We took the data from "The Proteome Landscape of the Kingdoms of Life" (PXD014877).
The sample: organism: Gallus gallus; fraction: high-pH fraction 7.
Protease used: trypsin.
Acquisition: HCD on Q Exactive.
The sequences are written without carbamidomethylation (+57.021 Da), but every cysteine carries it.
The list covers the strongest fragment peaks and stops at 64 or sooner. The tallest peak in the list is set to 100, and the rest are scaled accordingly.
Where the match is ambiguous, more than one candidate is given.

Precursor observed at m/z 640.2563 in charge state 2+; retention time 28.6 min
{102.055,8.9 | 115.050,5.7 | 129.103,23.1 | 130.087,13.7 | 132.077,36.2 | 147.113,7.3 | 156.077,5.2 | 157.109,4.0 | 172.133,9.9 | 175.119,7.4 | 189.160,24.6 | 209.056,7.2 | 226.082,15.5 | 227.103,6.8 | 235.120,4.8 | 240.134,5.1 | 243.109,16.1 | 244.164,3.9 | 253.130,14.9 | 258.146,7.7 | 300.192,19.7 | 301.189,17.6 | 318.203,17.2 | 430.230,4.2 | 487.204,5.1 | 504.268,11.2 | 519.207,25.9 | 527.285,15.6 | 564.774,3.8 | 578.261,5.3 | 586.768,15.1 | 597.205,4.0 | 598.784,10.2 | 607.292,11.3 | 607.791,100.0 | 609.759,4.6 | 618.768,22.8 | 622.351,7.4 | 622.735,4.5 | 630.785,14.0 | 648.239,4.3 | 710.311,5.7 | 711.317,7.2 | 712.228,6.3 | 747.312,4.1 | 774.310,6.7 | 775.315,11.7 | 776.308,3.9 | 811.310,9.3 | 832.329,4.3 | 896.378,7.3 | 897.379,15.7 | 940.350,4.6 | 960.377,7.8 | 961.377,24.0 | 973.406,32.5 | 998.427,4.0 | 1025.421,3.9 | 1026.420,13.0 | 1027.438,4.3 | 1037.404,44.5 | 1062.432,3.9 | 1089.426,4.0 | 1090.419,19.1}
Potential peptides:
  NQPEVDM[Oxidation]CDR (prob. 99%)
Modified residues: oxidation on M7
Theoretical neutral mass: 1278.4969 Da
Bonds covered: 4 of 9
Protein: Ras suppressor protein 1 (RSU1, A0A8V0XHI1)
Taxon: Gallus gallus
Fragment assignments: 102.055 immonium E, 157.109 y1-H2O, 175.119 y1, 226.082 b2-NH3, 243.109 b2, 487.204 y8-CH4SO²⁺, 519.207 y8²⁺, 648.239 y5-CH4SO, 747.312 y6-CH4SO, 811.310 y6, 940.350 y7, 973.406 y8-CH4SO, 1037.404 y8